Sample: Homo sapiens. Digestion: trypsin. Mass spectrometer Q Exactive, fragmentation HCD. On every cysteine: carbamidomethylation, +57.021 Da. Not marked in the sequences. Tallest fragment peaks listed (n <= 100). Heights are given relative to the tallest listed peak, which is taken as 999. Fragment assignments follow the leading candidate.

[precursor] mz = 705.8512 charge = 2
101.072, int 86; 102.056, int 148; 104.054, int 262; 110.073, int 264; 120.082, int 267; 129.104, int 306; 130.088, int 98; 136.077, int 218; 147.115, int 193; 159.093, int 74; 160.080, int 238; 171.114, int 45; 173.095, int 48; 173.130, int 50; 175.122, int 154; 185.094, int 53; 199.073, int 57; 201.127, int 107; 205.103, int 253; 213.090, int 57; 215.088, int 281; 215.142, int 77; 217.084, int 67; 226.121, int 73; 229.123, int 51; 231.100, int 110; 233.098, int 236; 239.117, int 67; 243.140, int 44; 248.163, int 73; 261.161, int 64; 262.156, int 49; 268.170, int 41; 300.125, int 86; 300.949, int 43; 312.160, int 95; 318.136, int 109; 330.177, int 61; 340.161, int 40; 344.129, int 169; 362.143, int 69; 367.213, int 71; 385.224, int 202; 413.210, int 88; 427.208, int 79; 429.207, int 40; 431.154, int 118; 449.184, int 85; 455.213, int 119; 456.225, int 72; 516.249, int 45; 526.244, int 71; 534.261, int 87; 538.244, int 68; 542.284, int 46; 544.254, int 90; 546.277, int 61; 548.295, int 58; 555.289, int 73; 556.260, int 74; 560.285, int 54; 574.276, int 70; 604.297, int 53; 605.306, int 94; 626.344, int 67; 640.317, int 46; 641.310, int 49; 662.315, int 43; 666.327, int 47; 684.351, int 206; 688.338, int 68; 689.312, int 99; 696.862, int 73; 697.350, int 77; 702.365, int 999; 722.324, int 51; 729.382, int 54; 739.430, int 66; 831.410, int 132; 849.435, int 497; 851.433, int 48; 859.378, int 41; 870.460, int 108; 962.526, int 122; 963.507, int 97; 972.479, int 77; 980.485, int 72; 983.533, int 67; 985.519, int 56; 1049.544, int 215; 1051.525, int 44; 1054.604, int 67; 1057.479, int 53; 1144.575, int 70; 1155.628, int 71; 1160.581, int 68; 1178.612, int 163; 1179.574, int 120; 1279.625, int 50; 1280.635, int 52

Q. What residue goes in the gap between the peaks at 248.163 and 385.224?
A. Gap of 137.061 observed, consistent with residue mass 137.059 for histidine (H).

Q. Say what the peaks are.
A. 147.115 y1, 248.163 y2, 385.224 y3, 548.295 y4, 605.306 y5, 702.365 y6, 849.435 y7, 962.526 y8, 1049.544 y9, 1178.612 y10, 640.317 y11^2, 233.098 b2, 362.143 b3, 129.104 y1-H2O, 130.088 y1-NH3, 367.213 y3-H2O, 684.351 y6-H2O, 1160.581 y10-H2O, 215.088 b2-H2O, 344.129 b3-H2O, 544.254 b5-H2O, 205.103 a2, 173.130 int(SL-CO), 199.073 int(ES-H2O), 201.127 int(SL), 213.090 int(TE-H2O), 217.084 int(ES), 231.100 int(TE), 239.117 int(HT), 261.161 int(LF), 556.260 int(PGYHT), 102.056 E immonium, 104.054 M immonium, 110.073 H immonium, 120.082 F immonium, 136.077 Y immonium

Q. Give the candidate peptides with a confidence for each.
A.
1) MTESLFPGYHTK (prob. 99%)

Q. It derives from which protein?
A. Multifunctional procollagen lysine hydroxylase and glycosyltransferase LH3 (PLOD3, O60568), residues 634 to 645.

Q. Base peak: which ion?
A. Peak at m/z 702.365, assigned y6: the last 6 residues (PGYHTK), charge 1+.